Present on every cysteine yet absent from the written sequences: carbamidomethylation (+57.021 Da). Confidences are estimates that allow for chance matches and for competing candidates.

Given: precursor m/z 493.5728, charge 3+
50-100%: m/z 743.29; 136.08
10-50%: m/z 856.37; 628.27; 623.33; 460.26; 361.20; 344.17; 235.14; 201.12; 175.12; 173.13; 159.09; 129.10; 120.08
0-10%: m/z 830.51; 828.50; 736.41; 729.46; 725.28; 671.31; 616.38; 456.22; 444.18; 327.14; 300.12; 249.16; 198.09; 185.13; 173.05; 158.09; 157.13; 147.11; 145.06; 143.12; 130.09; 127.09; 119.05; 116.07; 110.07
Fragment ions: imm(Y) at 136.08, a2 at 145.06, y1-17 at 158.09, imm(W) at 159.09, b2 at 173.05, y1 at 175.12, PSD internal at 300.12, y2-17 at 344.17, y2 at 361.20, b4 at 444.18, DRPS internal at 456.22, y3 at 460.26, y4 at 623.33, b6 at 628.27, b7-18 at 725.28, y5 at 736.41, b7 at 743.29, b8 at 856.37
Best candidate: DGDRPSDIYVWR (99%)
Modifications: none
Matched intensity: 71%
Bond coverage: 8 of 11
Measured neutral mass: 1477.697 Da
Residues whose order the peaks leave open: D1-G2, D3-R4, P5-S6

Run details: Sample: Phaeodactylum tricornutum. Conditions of this sample: material: cells. Peptides were produced with trypsin as the protease. The peptides were measured on Q Exactive Plus.